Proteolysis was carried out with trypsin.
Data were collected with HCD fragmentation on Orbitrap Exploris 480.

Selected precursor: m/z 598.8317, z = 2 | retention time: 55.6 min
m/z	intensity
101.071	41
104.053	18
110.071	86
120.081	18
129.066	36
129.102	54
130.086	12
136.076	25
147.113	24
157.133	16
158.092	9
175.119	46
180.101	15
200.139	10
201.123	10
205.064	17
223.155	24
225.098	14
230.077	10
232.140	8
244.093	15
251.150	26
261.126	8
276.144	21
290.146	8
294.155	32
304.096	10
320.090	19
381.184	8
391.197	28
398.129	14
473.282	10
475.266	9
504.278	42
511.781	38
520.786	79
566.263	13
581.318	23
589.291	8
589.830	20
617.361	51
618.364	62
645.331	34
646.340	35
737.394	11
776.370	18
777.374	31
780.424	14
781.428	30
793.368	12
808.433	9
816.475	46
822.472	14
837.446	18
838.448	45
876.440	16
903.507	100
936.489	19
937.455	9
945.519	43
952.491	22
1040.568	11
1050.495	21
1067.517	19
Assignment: GVHSGINMILR
Conf.: fairly confident, 90%
Could also be: none found
Error: -0.6 ppm
Residues whose order the peaks leave open: G1-V2, G5-L10
Peak labels:
m/z 175.119: y1
m/z 816.475: y7
m/z 903.507: y8
m/z 1040.568: y9
m/z 520.786: y9++
m/z 294.155: b3
m/z 381.184: b4
m/z 511.781: b10++
m/z 158.092: y1-NH3
m/z 276.144: b3-H2O
m/z 129.102: a2
m/z 589.830: precursor-H2O++
m/z 104.053: M immonium
m/z 110.071: H immonium
Probably co-isolated: GADNGYLLTDR (2+, m/z 597.79): b2 129.066, b3 244.093, y2 290.146, y4 504.278, y5 617.361, y6 780.424, y7 837.446